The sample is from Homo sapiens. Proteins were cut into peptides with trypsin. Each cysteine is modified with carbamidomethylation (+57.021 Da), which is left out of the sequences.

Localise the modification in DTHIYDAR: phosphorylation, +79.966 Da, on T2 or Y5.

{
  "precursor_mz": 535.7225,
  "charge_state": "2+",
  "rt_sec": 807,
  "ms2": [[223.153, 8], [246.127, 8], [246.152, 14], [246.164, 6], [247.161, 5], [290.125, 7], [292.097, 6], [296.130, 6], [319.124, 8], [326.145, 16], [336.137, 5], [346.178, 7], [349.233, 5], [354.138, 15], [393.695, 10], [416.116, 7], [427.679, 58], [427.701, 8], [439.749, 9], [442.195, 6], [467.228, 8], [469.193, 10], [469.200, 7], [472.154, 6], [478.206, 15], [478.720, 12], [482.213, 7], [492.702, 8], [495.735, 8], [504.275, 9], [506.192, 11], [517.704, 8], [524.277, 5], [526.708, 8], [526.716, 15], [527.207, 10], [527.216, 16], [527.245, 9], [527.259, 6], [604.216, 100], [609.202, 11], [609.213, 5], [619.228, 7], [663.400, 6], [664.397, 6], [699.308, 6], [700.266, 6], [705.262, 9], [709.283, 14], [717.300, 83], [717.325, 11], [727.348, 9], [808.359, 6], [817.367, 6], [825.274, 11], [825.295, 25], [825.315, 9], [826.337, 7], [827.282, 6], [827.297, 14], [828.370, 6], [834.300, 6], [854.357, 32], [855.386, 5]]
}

Localized to Y5: DTHIY[Phospho]DAR. Ion evidence (y6++ at 427.679, y4 at 604.216 and y5 at 717.300) fits Y5, not T2.

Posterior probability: 0.99
Annotated peaks:
- y2, 246.152
- y4, 604.216
- y5, 717.300
- y6, 854.357
- y6++, 427.679
- y7++, 478.206
- b3, 354.138
- b4, 467.228
- b6, 825.274
- y5-NH3, 700.266
- y7-H2O++, 469.200
- a3, 326.145
- p-H2O++, 526.716
- p-NH3++, 527.207
- p-H2O++ isotope, 527.216